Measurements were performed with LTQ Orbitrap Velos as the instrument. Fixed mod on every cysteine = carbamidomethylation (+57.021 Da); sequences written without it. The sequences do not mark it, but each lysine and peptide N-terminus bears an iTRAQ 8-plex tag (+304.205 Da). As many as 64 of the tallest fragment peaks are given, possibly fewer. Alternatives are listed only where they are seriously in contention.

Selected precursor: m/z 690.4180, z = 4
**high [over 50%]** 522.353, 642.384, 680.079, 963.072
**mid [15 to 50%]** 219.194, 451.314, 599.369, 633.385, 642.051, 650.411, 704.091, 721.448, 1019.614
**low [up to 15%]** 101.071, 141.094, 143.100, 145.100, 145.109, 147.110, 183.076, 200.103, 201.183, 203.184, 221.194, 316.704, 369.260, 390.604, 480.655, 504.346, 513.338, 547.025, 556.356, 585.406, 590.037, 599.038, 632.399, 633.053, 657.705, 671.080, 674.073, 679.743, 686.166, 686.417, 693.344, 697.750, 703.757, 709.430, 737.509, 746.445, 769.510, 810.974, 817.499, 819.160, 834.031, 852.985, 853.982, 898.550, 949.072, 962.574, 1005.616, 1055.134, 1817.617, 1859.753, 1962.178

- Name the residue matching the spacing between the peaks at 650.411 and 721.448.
  Gap of 71.037 observed, consistent with residue mass 71.037 for alanine (A).

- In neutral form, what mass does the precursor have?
  Neutral mass = 4 × (m/z − 1.00728) = 2757.643 Da.

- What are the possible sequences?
  KKPATVEEELAQAK - very strong

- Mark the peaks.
  451.31 [y1]; 522.35 [y2]; 650.41 [y3]; 721.45 [y4]; 737.51 [b1]; 369.26 [b1(2+)]; 585.41 [b2(2+)]; 390.60 [b2(3+)]; 769.51 [b6(2+)]; 513.34 [b6(3+)]; 834.03 [b7(2+)]; 556.36 [b7(3+)]; 898.55 [b8(2+)]; 599.37 [b8(3+)]; 963.07 [b9(2+)]; 642.38 [b9(3+)]; 1019.61 [b10(2+)]; 680.08 [b10(3+)]; 1055.13 [b11(2+)]; 703.76 [b11(3+)]; 746.45 [b12(3+)]; 504.35 [y2-H2O]; 632.40 [y3-H2O]; 633.39 [y3-NH3]; 817.50 [y5-NH3]; 686.17 [prec-NH3(4+)]; 200.10 [internal AQ]; 101.07 [imm Q]; 686.42 [prec-NH3(4+) 13C]; 704.09 [b11(3+) 13C]

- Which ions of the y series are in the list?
  y1, y2, y3 and y4.

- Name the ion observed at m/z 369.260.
  m/z: 369.260 | Ion: b1(2+) | Description: the first residue (K), charge 2+

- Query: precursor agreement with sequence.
  The expected m/z is 690.4242, making the error -8.9 ppm.